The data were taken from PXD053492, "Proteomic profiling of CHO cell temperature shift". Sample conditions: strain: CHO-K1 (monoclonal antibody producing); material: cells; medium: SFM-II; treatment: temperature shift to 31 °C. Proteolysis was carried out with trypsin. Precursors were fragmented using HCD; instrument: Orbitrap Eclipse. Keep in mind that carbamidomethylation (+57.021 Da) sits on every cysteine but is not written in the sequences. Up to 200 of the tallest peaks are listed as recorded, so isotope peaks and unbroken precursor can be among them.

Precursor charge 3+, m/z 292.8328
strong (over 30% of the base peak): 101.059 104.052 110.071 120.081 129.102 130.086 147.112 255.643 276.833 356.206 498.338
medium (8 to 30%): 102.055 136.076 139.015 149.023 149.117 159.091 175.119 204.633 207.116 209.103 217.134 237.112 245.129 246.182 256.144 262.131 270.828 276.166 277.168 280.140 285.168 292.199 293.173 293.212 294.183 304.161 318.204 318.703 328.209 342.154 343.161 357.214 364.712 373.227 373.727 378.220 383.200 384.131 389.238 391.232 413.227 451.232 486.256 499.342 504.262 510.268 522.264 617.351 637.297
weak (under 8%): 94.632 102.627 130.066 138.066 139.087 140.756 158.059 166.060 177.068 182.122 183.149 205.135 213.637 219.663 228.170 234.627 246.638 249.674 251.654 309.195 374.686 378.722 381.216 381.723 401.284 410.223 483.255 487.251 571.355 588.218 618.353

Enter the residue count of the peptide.
7 amino acid residues.

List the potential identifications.
#1 MKIEEVK: good, 90%

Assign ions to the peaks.
Imm-E (102.055); Imm-M (104.052); y1-H2O (129.102); y1-NH3 (130.086); y1 (147.112); y2-H2O (228.170); y2 (246.182); y3-H2O (357.214); y6-NH3++ (364.712); b3 (373.227); y4-H2O (486.256); y4 (504.262); y5 (617.351); y5 isotope (618.353)